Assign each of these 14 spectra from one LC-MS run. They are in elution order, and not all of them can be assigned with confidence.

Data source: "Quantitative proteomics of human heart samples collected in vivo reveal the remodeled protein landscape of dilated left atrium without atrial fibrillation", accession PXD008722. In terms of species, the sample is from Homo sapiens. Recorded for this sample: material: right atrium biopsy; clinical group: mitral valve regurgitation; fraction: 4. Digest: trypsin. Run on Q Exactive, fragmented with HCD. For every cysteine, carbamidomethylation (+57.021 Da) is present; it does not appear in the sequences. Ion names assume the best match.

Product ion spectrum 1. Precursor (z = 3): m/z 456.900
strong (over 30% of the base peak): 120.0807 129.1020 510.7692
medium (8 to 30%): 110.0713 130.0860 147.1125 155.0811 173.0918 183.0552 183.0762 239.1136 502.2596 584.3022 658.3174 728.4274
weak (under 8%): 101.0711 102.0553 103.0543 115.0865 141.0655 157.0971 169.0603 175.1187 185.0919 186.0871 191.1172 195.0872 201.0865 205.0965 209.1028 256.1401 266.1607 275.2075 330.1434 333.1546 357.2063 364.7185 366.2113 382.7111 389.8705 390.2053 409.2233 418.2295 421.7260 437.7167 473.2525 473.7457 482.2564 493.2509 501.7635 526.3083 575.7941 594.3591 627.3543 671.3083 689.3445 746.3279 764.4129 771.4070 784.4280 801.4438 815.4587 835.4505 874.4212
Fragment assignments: 147.11 [y1 +K], 275.21 [y2 +K], 526.31 [y4 +NH], 627.35 [y5 +T], 764.41 [y6 +H], 382.71 [y6 2+], 835.45 [y7 +A], 418.23 [y7 2+], 482.26 [y8 2+ +Q], 510.77 [y9 2+ +G], 584.30 [y10 2+ +F], 389.87 [y10 3+], 201.09 [b2 +EA], 129.10 [y1-H2O], 130.09 [y1-NH3], 409.22 [y7-H2O 2+], 473.25 [y8-H2O 2+], 473.75 [y8-NH3 2+], 501.76 [y9-H2O 2+], 502.26 [y9-NH3 2+], 575.79 [y10-NH3 2+], 183.08 [b2-H2O], 330.14 [b3-H2O], 102.06 [a1], 173.09 [a2], 186.09 [int GQ], 205.10 [int FG], 209.10 [int AH], 239.11 [int HT], 266.16 [int HK], 333.15 [int FGQ], 101.07 [imm(Q)], 110.07 [imm(H)], 120.08 [imm(F)], 390.21 [y10 3+ 13C]
Candidate peptides:
#1 EAFGQAHTNHKK picked at isotope +1 99%
Elemental formula: C59H90N20O18
Species: Homo sapiens

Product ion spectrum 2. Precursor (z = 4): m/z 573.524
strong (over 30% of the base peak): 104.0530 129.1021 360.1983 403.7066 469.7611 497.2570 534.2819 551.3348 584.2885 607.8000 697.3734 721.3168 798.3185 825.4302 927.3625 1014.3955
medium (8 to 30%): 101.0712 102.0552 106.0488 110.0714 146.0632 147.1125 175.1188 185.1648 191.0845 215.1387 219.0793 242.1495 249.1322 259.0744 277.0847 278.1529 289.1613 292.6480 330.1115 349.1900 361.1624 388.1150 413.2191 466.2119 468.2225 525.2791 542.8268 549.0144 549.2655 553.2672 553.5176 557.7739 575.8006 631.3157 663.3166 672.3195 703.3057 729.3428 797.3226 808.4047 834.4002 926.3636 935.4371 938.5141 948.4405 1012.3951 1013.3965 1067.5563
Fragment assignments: 175.12 [y1 +R], 289.16 [y2 +N], 360.20 [y3 +A], 497.26 [y4 +H], 249.13 [y4 2+], 584.29 [y5 +S], 292.65 [y5 2+], 697.37 [y6 +L], 349.19 [y6 2+], 825.43 [y7 +Q], 413.22 [y7 2+], 938.51 [y8 +I], 469.76 [y8 2+], 1067.56 [y9 +E], 534.28 [y9 2+], 607.80 [y10 2+ +M(ox)], 672.32 [y11 2+ +E], 729.34 [y12 2+ +N], 129.10 [b2 2+ +KK], 549.27 [b4 +M(diox)E], 721.32 [b6 +GD], 361.16 [b6 2+], 834.40 [b7 +L], 948.44 [b8 +N], 808.40 [y7-NH3], 525.28 [y9-H2O 2+], 575.80 [y10-CH4SO 2+], 663.32 [y11-H2O 2+], 703.31 [b6-H2O], 466.21 [b8-NH3 2+], 242.15 [int IQ], 259.07 [int EM(ox)-H2O], 277.08 [int EM(ox)], 101.07 [imm(Q)], 102.06 [imm(E)], 104.05 [imm(M)], 110.07 [imm(H)]
Candidate peptides:
#1 KKM(diox)EGDLNEM(ox)EIQLSHANR 70%

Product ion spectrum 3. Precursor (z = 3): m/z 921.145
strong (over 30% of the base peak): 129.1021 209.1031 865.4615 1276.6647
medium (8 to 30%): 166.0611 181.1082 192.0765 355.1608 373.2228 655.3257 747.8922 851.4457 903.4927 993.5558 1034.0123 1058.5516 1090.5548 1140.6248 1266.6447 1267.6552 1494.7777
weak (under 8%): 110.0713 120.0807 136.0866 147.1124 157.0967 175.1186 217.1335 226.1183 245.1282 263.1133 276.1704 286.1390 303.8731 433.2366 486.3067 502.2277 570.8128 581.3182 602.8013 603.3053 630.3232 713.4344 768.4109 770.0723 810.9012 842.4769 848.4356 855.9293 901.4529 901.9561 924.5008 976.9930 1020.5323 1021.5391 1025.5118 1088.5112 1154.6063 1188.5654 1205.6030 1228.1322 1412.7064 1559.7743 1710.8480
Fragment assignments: 175.12 [y1 +R], 655.33 [y6], 768.41 [y7 +I], 865.46 [y8 +P], 433.24 [y8 2+], 993.56 [y9 +K], 1140.62 [y10 +F], 570.81 [y10 2+], 1494.78 [y13 +PQE], 747.89 [y13 2+], 1710.85 [y15 +SE], 855.93 [y15 2+], 976.99 [y17 2+ +LE], 1034.01 [y18 2+ +N], 1090.55 [y19 2+ +I], 1154.61 [y20 2+ +K], 1228.13 [y21 2+ +F], 1276.66 [y22 2+ +P], 851.45 [y22 3+], 209.10 [b2 +AH], 581.32 [b5 +PFK], 1266.64 [b11], 810.90 [b14 2+ +PQE], 848.44 [y8-NH3], 1267.66 [y22-H2O 2+], 181.11 [a2], 217.13 [int PF-CO], 226.12 [int PQ], 245.13 [int PF], 276.17 [int FK], 355.16 [int EPQ], 373.22 [int PFK], 486.31 [int PFKI], 502.23 [int PQEF], 630.32 [int PQEFK], 713.43 [int PFKINL], 110.07 [imm(H)], 120.08 [imm(F)]
Candidate peptides:
#1 AHPFKINLESEPQEFKPIGTAHNR picked at isotope +1 99%
Elemental formula: C124H190N36O36

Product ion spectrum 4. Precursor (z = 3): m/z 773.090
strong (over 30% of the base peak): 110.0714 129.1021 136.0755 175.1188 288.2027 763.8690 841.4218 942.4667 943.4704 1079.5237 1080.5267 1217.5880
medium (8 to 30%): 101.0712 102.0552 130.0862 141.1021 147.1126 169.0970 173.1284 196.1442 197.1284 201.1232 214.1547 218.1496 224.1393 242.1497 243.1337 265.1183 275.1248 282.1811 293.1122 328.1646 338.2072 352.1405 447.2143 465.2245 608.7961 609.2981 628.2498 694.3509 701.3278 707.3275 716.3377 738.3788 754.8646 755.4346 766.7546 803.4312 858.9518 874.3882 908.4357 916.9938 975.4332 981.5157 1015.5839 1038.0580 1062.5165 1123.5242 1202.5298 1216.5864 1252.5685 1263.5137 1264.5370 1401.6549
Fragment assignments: 147.11 [y1 +K], 218.15 [y2 +A], 803.43 [y13 2+], 916.99 [y15 2+ +VQ], 981.52 [y16 2+ +E], 1038.06 [y17 2+ +L], 242.15 [b2 +QL], 129.10 [y1-H2O], 130.09 [y1-NH3], 201.12 [y2-NH3], 738.38 [y12-NH3 2+], 858.95 [y14-NH3 2+], 224.14 [b2-H2O], 338.21 [b3-NH3], 101.07 [a1], 214.15 [a2], 766.75 [p-H2O 3+], 102.06 [imm(E)], 136.08 [imm(Y)]
Candidate peptides:
#1 QLLEVQLQQNKELENKYAK picked at isotope +1 90%
Elemental formula: C102H170N28O33
Species: Homo sapiens

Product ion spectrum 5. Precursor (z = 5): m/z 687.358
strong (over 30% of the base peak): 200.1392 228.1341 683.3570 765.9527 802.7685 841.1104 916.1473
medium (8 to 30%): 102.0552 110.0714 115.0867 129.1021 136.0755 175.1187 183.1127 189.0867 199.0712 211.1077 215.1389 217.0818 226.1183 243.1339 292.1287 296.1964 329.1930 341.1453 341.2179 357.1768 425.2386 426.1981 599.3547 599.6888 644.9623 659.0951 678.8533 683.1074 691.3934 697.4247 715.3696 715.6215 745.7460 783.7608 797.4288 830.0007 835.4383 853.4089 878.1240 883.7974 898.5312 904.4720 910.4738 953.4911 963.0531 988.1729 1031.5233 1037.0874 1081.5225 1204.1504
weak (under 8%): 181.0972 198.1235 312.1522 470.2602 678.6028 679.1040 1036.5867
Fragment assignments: 175.12 [y1 +R], 329.19 [y3 +PG], 697.42 [y12 2+], 765.95 [y13 2+ +H], 830.00 [y14 2+ +K], 898.53 [y15 2+ +H], 599.35 [y15 3+], 963.05 [y16 2+ +E], 1036.59 [y17 2+ +F], 691.39 [y17 3+], 745.75 [y18 3+ +Y], 783.76 [y19 3+ +N], 802.77 [y20 3+ +G], 841.11 [y21 3+ +D], 883.80 [y22 3+ +Q], 916.15 [y23 3+ +P], 988.17 [y25 3+ +SE], 228.13 [b2 +IN], 341.22 [b3 +L], 470.26 [b4 +E], 211.11 [b2-NH3], 200.14 [a2], 189.09 [int ES-CO], 198.12 [int PQ-CO], 199.07 [int ES-H2O], 215.14 [int LE-CO], 217.08 [int ES], 226.12 [int PQ], 243.13 [int LE], 341.15 [int PQD], 357.18 [int NLE], 102.06 [imm(E)], 110.07 [imm(H)], 136.08 [imm(Y)], 599.69 [y15 3+ 13C], 1037.09 [y17 2+ 13C]
Candidate peptides:
#1 INLESEPQDGNYFEHKHNIRPKPFVIPGR picked at isotope +1 95%
Elemental formula: C155H235N45O44
Species: Homo sapiens

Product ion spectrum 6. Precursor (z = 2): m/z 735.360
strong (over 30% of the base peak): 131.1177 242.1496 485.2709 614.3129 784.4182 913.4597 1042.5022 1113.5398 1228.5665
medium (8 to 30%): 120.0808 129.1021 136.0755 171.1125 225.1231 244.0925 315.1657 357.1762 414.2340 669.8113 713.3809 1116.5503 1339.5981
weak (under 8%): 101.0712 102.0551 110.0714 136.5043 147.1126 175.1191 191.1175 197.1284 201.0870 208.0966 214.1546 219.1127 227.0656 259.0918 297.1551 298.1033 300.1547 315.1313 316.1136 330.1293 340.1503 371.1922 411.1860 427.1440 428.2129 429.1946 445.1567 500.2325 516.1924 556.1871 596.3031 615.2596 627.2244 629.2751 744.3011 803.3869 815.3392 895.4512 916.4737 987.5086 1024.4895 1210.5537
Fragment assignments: 147.11 [y1 +K], 315.17 [y3 +N(-nh3)A], 414.23 [y4 +V], 485.27 [y5 +A], 614.31 [y6 +E], 713.38 [y7 +V], 784.42 [y8 +A], 913.46 [y9 +E], 1042.50 [y10 +E], 1113.54 [y11 +A], 1228.57 [y12 +D], 242.15 [b2 +LQ], 357.18 [b3 +D], 428.21 [b4 +A], 129.10 [y1-H2O], 297.16 [y3-H2O], 596.30 [y6-H2O], 895.45 [y9-H2O], 1024.49 [y10-H2O], 1210.55 [y12-H2O], 1339.60 [y13-NH3], 669.81 [y13-H2O 2+], 225.12 [b2-NH3], 340.15 [b3-NH3], 411.19 [b4-NH3], 214.15 [a2], 171.11 [int AV], 201.09 [int AE], 244.09 [int QD], 259.09 [int EE], 298.10 [int DAE-H2O], 300.15 [int EAV], 315.13 [int QDA], 316.11 [int DAE], 330.13 [int AEE], 371.19 [int AVEA], 429.19 [int EEAV], 445.16 [int DAEE], 101.07 [imm(Q)], 102.06 [imm(E)]
Candidate peptides:
#1 LQDAEEAVEAVN(-nh3)AK 75%

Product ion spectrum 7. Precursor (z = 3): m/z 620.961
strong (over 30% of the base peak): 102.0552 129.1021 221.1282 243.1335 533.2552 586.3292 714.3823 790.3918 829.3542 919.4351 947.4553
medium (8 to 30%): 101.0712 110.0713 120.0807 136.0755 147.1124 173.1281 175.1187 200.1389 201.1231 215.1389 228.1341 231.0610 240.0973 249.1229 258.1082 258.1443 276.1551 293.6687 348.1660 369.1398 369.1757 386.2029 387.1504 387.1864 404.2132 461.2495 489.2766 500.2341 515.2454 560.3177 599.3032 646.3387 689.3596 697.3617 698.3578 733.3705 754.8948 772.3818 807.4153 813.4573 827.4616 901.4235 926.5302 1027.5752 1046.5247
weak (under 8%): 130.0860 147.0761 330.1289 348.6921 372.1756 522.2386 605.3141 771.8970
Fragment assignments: 147.11 [y1 +K], 276.16 [y2 +E], 404.21 [y3 +Q], 533.26 [y4 +E], 646.34 [y5 +L], 733.37 [y6 +S], 790.39 [y7 +G], 919.44 [y8 +E], 243.13 [b2 +LE], 372.18 [b3 +Q(deam)], 500.23 [b4 +Q], 599.30 [b5 +V], 829.35 [b7 +DD], 129.10 [y1-H2O], 130.09 [y1-NH3], 258.14 [y2-H2O], 386.20 [y3-H2O], 387.19 [y3-NH3], 515.25 [y4-H2O], 772.38 [y7-H2O], 901.42 [y8-H2O], 215.14 [a2], 330.13 [int VDD], 369.14 [int EQ(deam)Q-H2O], 387.15 [int EQ(deam)Q], 101.07 [imm(Q)], 102.06 [imm(E)]
Candidate peptides:
#1 LEQ(deam)QVDDLEGSLEQEK 95%
#2 LEQQ(deam)VDDLEGSLEQEK 5%
Too few site-determining ions to place the modification firmly.
Elemental formula: C77H125N19O34

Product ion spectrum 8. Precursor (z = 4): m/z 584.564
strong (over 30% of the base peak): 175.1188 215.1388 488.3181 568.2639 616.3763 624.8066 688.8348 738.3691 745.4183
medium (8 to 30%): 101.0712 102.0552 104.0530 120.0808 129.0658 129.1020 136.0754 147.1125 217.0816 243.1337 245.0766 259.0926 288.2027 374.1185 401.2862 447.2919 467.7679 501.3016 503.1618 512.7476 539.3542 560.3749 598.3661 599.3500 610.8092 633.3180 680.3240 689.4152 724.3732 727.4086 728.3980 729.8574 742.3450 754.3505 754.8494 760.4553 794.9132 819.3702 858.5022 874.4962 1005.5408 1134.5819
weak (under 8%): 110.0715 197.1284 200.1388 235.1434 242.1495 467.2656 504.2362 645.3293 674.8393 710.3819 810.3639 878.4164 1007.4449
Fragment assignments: 175.12 [y1 +R], 288.20 [y2 +L], 401.29 [y3 +I], 488.32 [y4 +S], 616.38 [y5 +Q], 745.42 [y6 +E], 858.50 [y7 +L], 742.35 [b6], 504.24 [b8 2+ +QH], 568.26 [b9 2+ +Q], 624.81 [b10 2+ +I], 688.83 [b11 2+ +Q], 738.37 [b12 2+ +V], 794.91 [b13 2+ +L], 598.37 [y5-H2O], 599.35 [y5-NH3], 727.41 [y6-H2O], 728.40 [y6-NH3], 120.08 [b2-H2O 2+], 680.32 [b11-NH3 2+], 729.86 [b12-NH3 2+], 215.14 [int LE-CO], 242.15 [int QI], 243.13 [int LE], 101.07 [imm(Q)], 102.06 [imm(E)], 110.07 [imm(H)]
Candidate peptides:
#1 KQNQQDQHQIQVLEQSILR picked at isotope +2 99%
Elemental formula: C98H165N33O33
Species: Homo sapiens

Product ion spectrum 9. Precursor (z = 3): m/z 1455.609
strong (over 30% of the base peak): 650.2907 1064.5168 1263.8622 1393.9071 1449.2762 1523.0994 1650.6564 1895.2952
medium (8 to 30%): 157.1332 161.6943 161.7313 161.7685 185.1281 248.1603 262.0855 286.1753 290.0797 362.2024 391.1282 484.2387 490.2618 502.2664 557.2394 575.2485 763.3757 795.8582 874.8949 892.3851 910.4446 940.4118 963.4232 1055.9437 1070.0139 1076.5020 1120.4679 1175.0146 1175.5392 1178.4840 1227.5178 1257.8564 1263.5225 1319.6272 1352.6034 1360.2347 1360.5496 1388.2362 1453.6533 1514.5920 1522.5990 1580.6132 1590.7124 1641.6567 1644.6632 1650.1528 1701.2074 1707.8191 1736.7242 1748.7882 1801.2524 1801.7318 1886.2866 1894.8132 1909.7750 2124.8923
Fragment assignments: 248.16 [y2 +TK], 362.20 [y3 +N], 490.26 [y4 +Q], 650.29 [y5 +C], 763.38 [y6 +L], 910.44 [y7 +F], 484.24 [y8 2+ +G], 1064.52 [y9 +P], 1352.60 [y11 +CQ], 1453.65 [y12 +T], 1590.71 [y13 +H], 795.86 [y13 2+], 1748.79 [y15 +GT], 874.89 [y15 2+], 940.41 [y16 2+ +M], 1055.94 [y18 2+ +CA], 1120.47 [y19 2+ +E], 1227.52 [y21 2+ +VD], 1522.60 [y26 2+], 185.13 [b2 +AL], 286.18 [b3 +T], 575.25 [b5 +CE], 892.39 [b8 +PGY], 963.42 [b9 +A], 1076.50 [b10 +L], 1319.63 [b12 +KD], 1909.78 [b17], 1650.15 [b29 2+], 1175.54 [y10-NH3], 1886.29 [y33-NH3 2+], 557.24 [b5-H2O], 157.13 [a2], 1449.28 [p-NH3 3+], 262.09 [int TC], 290.08 [int CE], 391.13 [int TCE], 502.27 [int PGYAL], 1523.10 [y26 2+ 13C], 1650.66 [b29 2+ 13C]
Candidate peptides:
#1 ALTCEPGYALKDGECEDVDECAMGTHTCQPGFLCQNTK picked at isotope +2 99%
Elemental formula: C178H276N50O66S6
Species: Homo sapiens

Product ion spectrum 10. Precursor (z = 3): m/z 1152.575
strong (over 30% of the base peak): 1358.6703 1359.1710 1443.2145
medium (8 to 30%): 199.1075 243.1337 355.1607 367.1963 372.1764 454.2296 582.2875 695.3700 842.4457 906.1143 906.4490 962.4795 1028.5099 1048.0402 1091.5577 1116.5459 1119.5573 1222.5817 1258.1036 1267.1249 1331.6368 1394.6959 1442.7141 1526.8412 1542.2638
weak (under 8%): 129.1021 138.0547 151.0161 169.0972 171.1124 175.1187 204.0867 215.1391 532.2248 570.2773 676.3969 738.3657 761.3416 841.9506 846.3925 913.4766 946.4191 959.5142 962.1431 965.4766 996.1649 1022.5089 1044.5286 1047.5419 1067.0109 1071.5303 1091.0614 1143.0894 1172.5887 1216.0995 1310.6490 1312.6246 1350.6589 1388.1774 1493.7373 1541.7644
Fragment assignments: 175.12 [y1 +R], 841.95 [y15 2+], 1047.54 [y19 2+], 1091.06 [y20 2+ +S], 1172.59 [y21 2+ +Y], 1216.10 [y22 2+ +S], 1358.67 [y25 2+ +PST], 1442.71 [y27 2+ +PA], 1541.76 [y29 2+ +PT], 243.13 [b2 +LE], 372.18 [b3 +E], 570.28 [b5 +PT], 738.37 [b7 +PA], 1258.10 [y23-NH3 2+], 215.14 [a2], 367.20 [int PTPA], 454.23 [int PAPST], 842.45 [y15 2+ 13C], 1048.04 [y19 2+ 13C], 1091.56 [y20 2+ 13C], 1359.17 [y25 2+ 13C], 1443.21 [y27 2+ 13C], 1542.26 [y29 2+ 13C]
Candidate peptides:
#1 LEEPTPAPSTSYSPQADSLRTPSTEAAHIMLR picked at isotope +2 90%
Elemental formula: C148H237N41O52S
Species: Homo sapiens

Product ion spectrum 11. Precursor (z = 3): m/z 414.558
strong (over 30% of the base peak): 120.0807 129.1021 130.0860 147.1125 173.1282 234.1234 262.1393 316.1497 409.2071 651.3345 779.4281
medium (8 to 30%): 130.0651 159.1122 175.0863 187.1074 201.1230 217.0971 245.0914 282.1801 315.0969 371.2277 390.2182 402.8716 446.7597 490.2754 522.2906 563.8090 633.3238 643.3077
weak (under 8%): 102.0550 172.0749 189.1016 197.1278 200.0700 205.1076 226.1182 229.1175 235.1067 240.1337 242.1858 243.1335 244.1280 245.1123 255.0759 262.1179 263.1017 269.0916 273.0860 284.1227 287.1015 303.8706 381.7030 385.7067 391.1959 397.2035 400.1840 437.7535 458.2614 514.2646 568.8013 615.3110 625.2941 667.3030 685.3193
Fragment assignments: 147.11 [y1 +K], 262.14 [y2 +D], 409.21 [y3 +F], 205.11 [y3 2+], 522.29 [y4 +I], 651.33 [y5 +E], 779.43 [y6 +K], 390.22 [y6 2+], 446.76 [y7 2+ +I], 563.81 [y9 2+ +FS], 262.12 [b2 +NF], 129.10 [y1-H2O], 130.09 [y1-NH3], 244.13 [y2-H2O], 245.11 [y2-NH3], 391.20 [y3-H2O], 633.32 [y5-H2O], 381.70 [y6-NH3 2+], 437.75 [y7-H2O 2+], 245.09 [b2-NH3], 234.12 [a2], 173.13 [int SI-CO], 201.12 [int SI], 217.10 [int FS-H2O], 235.11 [int FS], 242.19 [int IK], 243.13 [int EI], 263.10 [int FD], 371.23 [int IKE], 458.26 [int SIKE], 102.06 [imm(E)], 120.08 [imm(F)]
Candidate peptides:
#1 NFSIKEIFDK picked at isotope +1 99%
Elemental formula: C58H89N13O17
Species: Homo sapiens

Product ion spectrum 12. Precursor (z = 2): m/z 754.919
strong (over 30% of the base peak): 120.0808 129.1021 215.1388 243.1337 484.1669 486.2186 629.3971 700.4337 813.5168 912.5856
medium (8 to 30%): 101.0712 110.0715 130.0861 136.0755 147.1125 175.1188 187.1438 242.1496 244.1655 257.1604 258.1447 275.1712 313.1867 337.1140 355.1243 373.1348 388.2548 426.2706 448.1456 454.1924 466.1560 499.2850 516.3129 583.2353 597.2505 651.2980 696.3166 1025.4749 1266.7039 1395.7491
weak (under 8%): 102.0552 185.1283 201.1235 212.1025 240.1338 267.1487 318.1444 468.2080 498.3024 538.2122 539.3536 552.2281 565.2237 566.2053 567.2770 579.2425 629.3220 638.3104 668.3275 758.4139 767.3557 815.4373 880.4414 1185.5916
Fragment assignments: 147.11 [y1 +K], 275.17 [y2 +Q], 388.25 [y3 +L], 516.31 [y4 +Q], 629.40 [y5 +L], 700.43 [y6 +A], 813.52 [y7 +L], 912.59 [y8 +V], 1266.70 [y11 +D(-h2o)EQ], 1395.75 [y12 +E], 243.13 [b2 +IE], 597.25 [b5 +D(-h2o)EQ], 696.32 [b6 +V], 880.44 [b8 +LA], 129.10 [y1-H2O], 130.09 [y1-NH3], 257.16 [y2-H2O], 258.14 [y2-NH3], 498.30 [y4-H2O], 499.29 [y4-NH3], 579.24 [b5-H2O], 215.14 [a2], 668.33 [a6], 185.13 [int LA], 242.15 [int LQ], 313.19 [int ALQ], 337.11 [int D(-h2o)EQ-H2O], 355.12 [int D(-h2o)EQ], 426.27 [int LALQ], 454.19 [int D(-h2o)EQV], 484.17 [int ED(-h2o)EQ], 101.07 [imm(Q)], 102.06 [imm(E)]
Candidate peptides:
#1 IED(-h2o)EQVLALQLQK 75%
#2 IEDE(-h2o)QVLALQLQK 15%
Too few site-determining ions to place the modification firmly.
Species: Homo sapiens

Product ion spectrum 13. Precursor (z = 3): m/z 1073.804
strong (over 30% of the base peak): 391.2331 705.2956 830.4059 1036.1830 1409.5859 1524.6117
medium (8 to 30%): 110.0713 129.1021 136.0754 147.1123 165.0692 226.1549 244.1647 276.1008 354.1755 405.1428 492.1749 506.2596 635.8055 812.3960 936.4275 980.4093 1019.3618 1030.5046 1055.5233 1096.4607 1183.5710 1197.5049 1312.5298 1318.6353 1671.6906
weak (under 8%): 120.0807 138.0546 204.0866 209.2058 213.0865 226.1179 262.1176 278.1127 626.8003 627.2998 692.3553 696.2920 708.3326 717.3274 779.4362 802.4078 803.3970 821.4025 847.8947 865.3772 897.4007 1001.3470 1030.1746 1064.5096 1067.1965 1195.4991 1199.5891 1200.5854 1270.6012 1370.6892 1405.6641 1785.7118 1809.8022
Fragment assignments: 147.11 [y1 +K], 391.23 [y3 +PF], 506.26 [y4 +D], 692.36 [y6 +SV], 821.40 [y7 +E], 936.43 [y8 +D], 1096.46 [y9 +C], 1197.50 [y10 +T], 1312.53 [y11 +D], 1409.59 [y12 +P], 705.30 [y12 2+], 1524.61 [y13 +D], 1671.69 [y14 +F], 1785.71 [y15 +N], 276.10 [b2 +M(ox)Q], 405.14 [b3 +E], 492.17 [b4 +S], 717.33 [b6 +PK], 830.41 [b7 +L], 1055.52 [b9 +PQ], 1183.57 [b10 +Q], 1270.60 [b11 +S], 635.81 [b11 2+], 847.89 [b14 2+ +YNF], 1809.80 [b15 +D], 129.10 [y1-H2O], 803.40 [y7-H2O], 696.29 [y12-H2O 2+], 812.40 [b7-H2O], 626.80 [b11-H2O 2+], 627.30 [b11-NH3 2+], 708.33 [b12-H2O 2+], 802.41 [a7], 213.09 [int DP], 226.12 [int PQ], 226.15 [int PK], 262.12 [int NF], 278.11 [int YN], 354.18 [int PQQ], 120.08 [imm(F)], 136.08 [imm(Y)]
Candidate peptides:
#1 M(ox)QESPKLPQQSYNFDPDTCDESVDPFK picked at isotope +1 98%
Elemental formula: C138H204N34O51S2
Species: Homo sapiens

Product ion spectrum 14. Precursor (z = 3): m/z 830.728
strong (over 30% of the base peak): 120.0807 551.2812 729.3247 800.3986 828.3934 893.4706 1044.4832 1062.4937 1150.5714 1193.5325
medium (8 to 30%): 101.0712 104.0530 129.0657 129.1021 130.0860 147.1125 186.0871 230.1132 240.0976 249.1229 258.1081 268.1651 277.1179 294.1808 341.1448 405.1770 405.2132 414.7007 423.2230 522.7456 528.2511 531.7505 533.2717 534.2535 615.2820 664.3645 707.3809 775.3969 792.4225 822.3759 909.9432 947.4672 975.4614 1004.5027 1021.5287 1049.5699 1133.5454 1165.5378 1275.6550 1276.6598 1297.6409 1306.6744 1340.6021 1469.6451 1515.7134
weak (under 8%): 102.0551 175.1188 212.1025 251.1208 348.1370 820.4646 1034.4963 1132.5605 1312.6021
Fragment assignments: 147.11 [y1 +K], 294.18 [y2 +F], 423.22 [y3 +E], 551.28 [y4 +Q], 664.36 [y5 +I], 792.42 [y6 +Q], 893.47 [y7 +T], 1021.53 [y8 +Q], 1150.57 [y9 +E], 1297.64 [y10 +F], 1515.71 [y12 +SM], 528.25 [b6], 615.28 [b7 +S], 729.32 [b8 +N], 828.39 [b9 +V], 414.70 [b9 2+], 975.46 [b10 +F], 1062.49 [b11 +S], 531.75 [b11 2+], 1193.53 [b12 +M], 1340.60 [b13 +F], 1469.65 [b14 +E], 129.10 [y1-H2O], 130.09 [y1-NH3], 405.21 [y3-H2O], 533.27 [y4-H2O], 534.25 [y4-NH3], 775.40 [y6-NH3], 1004.50 [y8-NH3], 1132.56 [y9-H2O], 1133.55 [y9-NH3], 1044.48 [b11-H2O], 522.75 [b11-H2O 2+], 800.40 [a9], 947.47 [a10], 1034.50 [a11], 1165.54 [a12], 1312.60 [a13], 129.07 [int AG], 186.09 [int AGG], 212.10 [int QT-H2O], 230.11 [int QT], 240.10 [int EQ-H2O], 249.12 [int FE-CO], 258.11 [int EQ], 277.12 [int FE], 405.18 [int FEQ], 101.07 [imm(Q)], 102.06 [imm(E)], 104.05 [imm(M)], 120.08 [imm(F)]
Candidate peptides:
#1 RAGGAN(deam)SNVFSMFEQTQIQEFK 90%
Elemental formula: C108H164N30O36S
Species: Homo sapiens